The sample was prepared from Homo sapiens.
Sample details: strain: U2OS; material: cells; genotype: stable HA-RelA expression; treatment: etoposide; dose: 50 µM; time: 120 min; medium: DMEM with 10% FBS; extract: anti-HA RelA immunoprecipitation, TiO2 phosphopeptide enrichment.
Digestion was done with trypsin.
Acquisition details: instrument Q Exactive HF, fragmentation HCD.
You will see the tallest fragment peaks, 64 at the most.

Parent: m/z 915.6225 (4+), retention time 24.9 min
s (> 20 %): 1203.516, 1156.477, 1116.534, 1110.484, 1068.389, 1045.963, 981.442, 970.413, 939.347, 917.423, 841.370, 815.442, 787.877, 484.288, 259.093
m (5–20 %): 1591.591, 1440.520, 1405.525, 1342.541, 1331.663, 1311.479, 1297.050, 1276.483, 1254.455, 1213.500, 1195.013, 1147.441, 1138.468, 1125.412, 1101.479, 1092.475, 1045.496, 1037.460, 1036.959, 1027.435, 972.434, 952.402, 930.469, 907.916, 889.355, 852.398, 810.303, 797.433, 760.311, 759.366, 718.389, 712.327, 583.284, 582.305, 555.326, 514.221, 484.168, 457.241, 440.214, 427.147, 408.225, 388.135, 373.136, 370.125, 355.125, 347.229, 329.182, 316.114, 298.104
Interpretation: KAEQGS(ph)EEEGEGEEEEEEGGESKADDPYAHLSK
Estimated confidence: 0.99
Mods: phosphorylation on S6
Molecular formula: C145H220N39O70P
Monoisotopic mass: 3658.4592 Da
Intensity explained: 86%
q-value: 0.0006
Taxon: Homo sapiens
Precursor neutral mass: 3658.461 Da
Peak annotations:
int EE	259.093
int EEG-H2O	298.104
int EEG	316.114
b3	329.182
y3	347.229
int EEE-H2O	370.125
int EGEG	373.136
int EEE	388.135
y7(2+)	408.225
b4-NH3	440.214
b4	457.241
y4	484.288
b10-H3PO4(2+)	514.221
y5	555.326
int PYAHL	582.305
b6-H3PO4	583.284
b7-H3PO4	712.327
y6	718.389
y14(2+)	759.366
y15(2+)	787.877
y7-H2O	797.433
b7	810.303
y7	815.442
b8-H3PO4	841.370
y16(2+)	852.398
y17-H2O(2+)	907.916
y8	930.469
b8	939.347
b9-H3PO4	970.413
y18-H2O(2+)	972.434
y18(2+)	981.442
b10-H3PO4	1027.435
y19-H2O(2+)	1036.959
y19-H2O(2+) iso1	1037.460
y9	1045.496
y19(2+)	1045.963
b9	1068.389
y20-H2O(2+)	1101.479
y20(2+)	1110.484
y10	1116.534
b10	1125.412
b11-H3PO4	1156.477
y22-NH3(2+)	1195.013
y22(2+)	1203.516
b12-H3PO4	1213.500
b11	1254.455
b12	1311.479
y12	1331.663
b13-H3PO4	1342.541
b13	1440.520